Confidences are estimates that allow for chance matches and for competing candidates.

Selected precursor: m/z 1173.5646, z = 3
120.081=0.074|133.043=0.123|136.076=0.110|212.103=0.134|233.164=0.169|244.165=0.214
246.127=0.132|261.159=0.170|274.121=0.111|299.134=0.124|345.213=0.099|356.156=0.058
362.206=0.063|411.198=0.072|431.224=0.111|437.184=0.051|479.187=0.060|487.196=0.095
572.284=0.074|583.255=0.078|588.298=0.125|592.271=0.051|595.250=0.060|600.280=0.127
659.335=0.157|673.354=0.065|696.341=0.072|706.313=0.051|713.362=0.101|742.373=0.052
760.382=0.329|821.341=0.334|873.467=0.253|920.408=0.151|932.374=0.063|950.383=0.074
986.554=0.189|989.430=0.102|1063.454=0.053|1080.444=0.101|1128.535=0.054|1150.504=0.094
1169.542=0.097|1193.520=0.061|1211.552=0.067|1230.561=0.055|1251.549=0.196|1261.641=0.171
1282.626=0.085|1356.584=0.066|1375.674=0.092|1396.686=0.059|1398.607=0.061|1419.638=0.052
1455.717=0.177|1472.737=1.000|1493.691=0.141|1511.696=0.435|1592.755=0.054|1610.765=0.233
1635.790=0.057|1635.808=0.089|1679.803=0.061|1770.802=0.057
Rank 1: IFTSLEPEHDLNDVC(cam)LYPNSGMLLTANETPK [99%]
Theoretical neutral mass: 3517.6745 Da
Matched intensity: 73%
Backbone bonds with an ion: 18 of 30
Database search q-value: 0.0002
Stretches of unproven order: I1-F2, S4-D10, N12-D13, S20-M22, N27-E28, P30-K31
Matched peaks:
120.081=0.074 = imm. F|133.043=0.123 = imm. C(cam)|136.076=0.110 = imm. Y|212.103=0.134 = internal PN|233.164=0.169 = a2|244.165=0.214 = y2
246.127=0.132 = internal C(cam)L-CO|261.159=0.170 = b2|274.121=0.111 = internal C(cam)L|299.134=0.124 = internal PNS|345.213=0.099 = y3|356.156=0.058 = internal PNSG
362.206=0.063 = b3|411.198=0.072 = unknown|431.224=0.111 = b4-H2O|437.184=0.051 = internal C(cam)LY|479.187=0.060 = internal PEHD|487.196=0.095 = internal PNSGM
572.284=0.074 = unknown|583.255=0.078 = unknown|588.298=0.125 = y5|592.271=0.051 = internal PEHDL|595.250=0.060 = unknown|600.280=0.127 = internal PNSGML
659.335=0.157 = y6|673.354=0.065 = b6-H2O|696.341=0.072 = unknown|706.313=0.051 = internal PEHDLN|713.362=0.101 = unknown|742.373=0.052 = y7-H2O
760.382=0.329 = y7|821.341=0.334 = unknown|873.467=0.253 = y8|920.408=0.151 = unknown|932.374=0.063 = unknown|950.383=0.074 = unknown
986.554=0.189 = y9|989.430=0.102 = unknown|1063.454=0.053 = unknown|1080.444=0.101 = unknown|1128.535=0.054 = unknown|1150.504=0.094 = unknown
1169.542=0.097 = b10|1193.520=0.061 = unknown|1211.552=0.067 = unknown|1230.561=0.055 = unknown|1251.549=0.196 = unknown|1261.641=0.171 = y12
1282.626=0.085 = b11|1356.584=0.066 = unknown|1375.674=0.092 = y13|1396.686=0.059 = unknown|1398.607=0.061 = unknown|1419.638=0.052 = unknown
1455.717=0.177 = y14-NH3|1472.737=1.000 = y14|1493.691=0.141 = b13-H2O|1511.696=0.435 = b13|1592.755=0.054 = b14-H2O|1610.765=0.233 = b14
1635.790=0.057 = unknown|1635.808=0.089 = y15|1679.803=0.061 = unknown|1770.802=0.057 = b15

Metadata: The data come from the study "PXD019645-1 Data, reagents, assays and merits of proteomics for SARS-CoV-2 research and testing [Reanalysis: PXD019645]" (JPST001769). Proteins were proteolysed with trypsin. Source instrument: Orbitrap Fusion Lumos.